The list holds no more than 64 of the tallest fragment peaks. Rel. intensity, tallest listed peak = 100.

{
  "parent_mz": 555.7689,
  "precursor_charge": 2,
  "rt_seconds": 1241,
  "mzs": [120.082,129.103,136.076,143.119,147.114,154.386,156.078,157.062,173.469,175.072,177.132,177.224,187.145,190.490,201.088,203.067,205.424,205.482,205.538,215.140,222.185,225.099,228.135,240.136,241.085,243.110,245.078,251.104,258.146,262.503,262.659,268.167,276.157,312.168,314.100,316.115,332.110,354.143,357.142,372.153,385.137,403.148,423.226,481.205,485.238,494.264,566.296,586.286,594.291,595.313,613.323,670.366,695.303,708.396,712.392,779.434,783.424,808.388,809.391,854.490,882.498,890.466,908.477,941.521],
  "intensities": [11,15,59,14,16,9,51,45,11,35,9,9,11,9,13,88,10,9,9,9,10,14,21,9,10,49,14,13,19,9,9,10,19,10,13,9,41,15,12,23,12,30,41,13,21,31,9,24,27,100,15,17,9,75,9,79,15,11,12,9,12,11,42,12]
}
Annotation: {"147.114": "y1 +K", "276.157": "y2 +E", "423.226": "y3 +F", "494.264": "y4 +A", "595.313": "y5 +T", "708.396": "y6 +I", "779.434": "y7 +A", "908.477": "y8 +E", "203.067": "b2 +SD", "332.110": "b3 +E", "403.148": "b4 +A", "129.103": "y1-H2O", "258.146": "y2-H2O", "890.466": "y8-H2O", "314.100": "b3-H2O", "385.137": "b4-H2O", "175.072": "a2", "187.145": "internal IT-CO", "201.088": "internal EA", "215.140": "internal IT", "245.078": "internal DE", "316.115": "internal DEA", "120.082": "F immonium"}
Possible identities:
#1 SDEAITAFEK [99%]
Error: -0.7 ppm
Share of listed intensity explained: 52%
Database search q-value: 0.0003
From protein: Similar to Tpr region of human peroxisomal targeting signal-1 receptor Pex5 (KsCSTR_11710, Q1PYD6)
Observed mass: 1109.523 Da

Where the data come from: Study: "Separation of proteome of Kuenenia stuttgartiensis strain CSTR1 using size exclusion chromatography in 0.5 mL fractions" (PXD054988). Derived from Candidatus Kuenenia stuttgartensis. enzyme=trypsin. Peptides were fragmented with HCD and the spectra were recorded on Orbitrap Fusion.